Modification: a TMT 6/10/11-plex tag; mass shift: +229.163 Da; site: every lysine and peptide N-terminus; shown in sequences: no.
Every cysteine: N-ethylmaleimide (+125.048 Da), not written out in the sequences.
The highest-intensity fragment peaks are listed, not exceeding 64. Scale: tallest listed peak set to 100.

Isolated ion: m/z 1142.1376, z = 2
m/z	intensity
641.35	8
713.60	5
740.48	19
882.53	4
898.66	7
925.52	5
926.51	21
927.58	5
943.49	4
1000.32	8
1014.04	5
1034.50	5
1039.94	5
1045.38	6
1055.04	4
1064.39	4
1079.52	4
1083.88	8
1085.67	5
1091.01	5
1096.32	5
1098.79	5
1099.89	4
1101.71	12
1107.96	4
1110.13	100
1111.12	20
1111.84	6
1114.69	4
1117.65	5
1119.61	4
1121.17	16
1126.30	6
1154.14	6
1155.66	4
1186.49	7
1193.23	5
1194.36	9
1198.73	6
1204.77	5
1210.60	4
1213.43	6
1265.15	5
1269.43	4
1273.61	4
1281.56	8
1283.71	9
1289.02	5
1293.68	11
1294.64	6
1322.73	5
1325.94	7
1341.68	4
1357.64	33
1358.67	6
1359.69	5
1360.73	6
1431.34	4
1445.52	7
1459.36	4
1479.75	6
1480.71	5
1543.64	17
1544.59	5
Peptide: IVAQVWPFLGQYM(ox)EK (very likely, 90%)
Modified residues: oxidation on M13
Formula: C103[13C]8H169N21[15N]2O26S
Theoretical neutral mass: 2282.2539 Da
Precursor error: +3.0 ppm
Matched intensity: 26%
Bond coverage: 5 of 14
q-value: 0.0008
Protein: Extended synaptotagmin-1 (Esyt1, Q3U7R1)
Location: 135-149
Stretches of unproven order: I1-Q4, P7-L9, Q11-K15
Fragment matches:
1357.64 → y9
926.51 → b6
740.48 → b5
1543.64 → y10
1283.71 → b9
1000.32 → y6
641.35 → b4
1358.67 → y9 isotope
1544.59 → y10 isotope
1322.73 → b10-H2O
927.58 → b6 isotope
943.49 → y5

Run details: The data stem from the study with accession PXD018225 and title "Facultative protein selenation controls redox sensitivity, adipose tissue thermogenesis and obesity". The specimen is from Mus musculus. Cleavage enzyme: trypsin. Instrument = LTQ Orbitrap Velos; fragmentation = CID. The fragment scans are low resolution (about ±0.5 m/z).